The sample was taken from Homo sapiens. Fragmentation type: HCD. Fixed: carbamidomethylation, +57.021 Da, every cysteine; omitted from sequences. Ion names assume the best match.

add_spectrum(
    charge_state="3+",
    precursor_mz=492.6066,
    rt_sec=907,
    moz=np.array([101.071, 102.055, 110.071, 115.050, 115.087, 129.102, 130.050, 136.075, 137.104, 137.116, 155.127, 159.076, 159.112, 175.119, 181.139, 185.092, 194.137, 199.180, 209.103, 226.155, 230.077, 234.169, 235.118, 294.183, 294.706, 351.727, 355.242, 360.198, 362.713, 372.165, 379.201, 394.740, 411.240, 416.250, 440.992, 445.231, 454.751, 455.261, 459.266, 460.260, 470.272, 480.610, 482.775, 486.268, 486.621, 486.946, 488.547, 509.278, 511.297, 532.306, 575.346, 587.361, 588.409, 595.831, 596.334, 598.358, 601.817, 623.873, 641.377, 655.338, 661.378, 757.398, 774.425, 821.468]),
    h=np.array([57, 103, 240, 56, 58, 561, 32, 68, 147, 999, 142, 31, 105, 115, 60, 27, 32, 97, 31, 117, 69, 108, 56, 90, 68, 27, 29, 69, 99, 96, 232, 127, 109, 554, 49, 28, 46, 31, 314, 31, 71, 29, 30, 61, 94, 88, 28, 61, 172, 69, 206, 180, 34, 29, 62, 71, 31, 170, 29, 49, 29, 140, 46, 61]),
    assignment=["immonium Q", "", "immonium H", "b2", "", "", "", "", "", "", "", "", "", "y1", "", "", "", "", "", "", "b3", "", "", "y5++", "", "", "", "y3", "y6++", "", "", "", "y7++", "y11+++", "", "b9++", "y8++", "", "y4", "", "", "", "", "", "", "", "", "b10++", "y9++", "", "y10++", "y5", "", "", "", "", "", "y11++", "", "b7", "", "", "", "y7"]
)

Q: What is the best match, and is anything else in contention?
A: GGDPKLSPHKVQGR (99%)